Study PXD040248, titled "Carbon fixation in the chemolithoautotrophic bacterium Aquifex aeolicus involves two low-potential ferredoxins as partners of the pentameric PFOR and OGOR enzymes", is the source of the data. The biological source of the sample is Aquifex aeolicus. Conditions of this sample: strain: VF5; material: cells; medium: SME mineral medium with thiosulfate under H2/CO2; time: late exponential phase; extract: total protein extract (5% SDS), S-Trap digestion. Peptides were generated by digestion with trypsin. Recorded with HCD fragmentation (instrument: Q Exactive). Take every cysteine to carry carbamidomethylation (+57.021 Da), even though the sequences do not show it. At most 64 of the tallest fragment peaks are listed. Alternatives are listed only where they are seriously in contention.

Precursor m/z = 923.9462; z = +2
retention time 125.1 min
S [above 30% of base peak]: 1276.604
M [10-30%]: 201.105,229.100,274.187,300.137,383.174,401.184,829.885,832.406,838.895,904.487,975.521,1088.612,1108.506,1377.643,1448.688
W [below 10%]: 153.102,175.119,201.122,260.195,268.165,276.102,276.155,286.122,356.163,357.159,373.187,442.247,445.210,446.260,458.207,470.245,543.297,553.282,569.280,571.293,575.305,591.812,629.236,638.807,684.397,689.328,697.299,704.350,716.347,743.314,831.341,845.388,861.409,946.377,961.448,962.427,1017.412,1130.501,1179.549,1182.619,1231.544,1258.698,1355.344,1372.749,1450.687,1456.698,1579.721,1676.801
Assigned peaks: 260.195: y2 +IK, 446.260: y4 +DA, 575.305: y5 +E, 704.350: y6 +E, 832.406: y8 +GA, 961.448: y9 +E, 1108.506: y10 +F, 1179.549: y11 +A, 1276.604: y12 +P, 638.807: y12^2, 1377.643: y13 +T, 689.328: y13^2, 1448.688: y14 +A, 1579.721: y15 +M, 1676.801: y16 +P, 838.895: y16^2, 268.165: b3 +GIP, 470.245: b5 +MA, 571.293: b6 +T, 829.885: y16-18^2, 153.102: b2-18, 553.282: b6-18, 442.247: a5, 543.297: a6, 201.105: int. PM-28, 229.100: int. PM, 300.137: int. PMA, 401.184: int. PMAT, 445.210: int. PAFE
Peptide: GIPMATPAFEGAEEDAIK, probability 0.99
Calculated monoisotopic mass: 1845.8819 Da
Mass error: -2.2 ppm
Intensity explained: 67%
Protein's organism: Aquifex aeolicus
Precursor neutral mass: 1845.878 Da
Order taken from the database: G1-I2, G11-A12, D15-A16, I17-K18
Apparently also in the isolation window: EAM[Oxidation]QNGILAGYPVVDVR (2+, m/z 924.47): 175.119: y1, 274.187: y2, 904.487: y8, 975.521: y9, 1088.612: y10, 1372.749: y13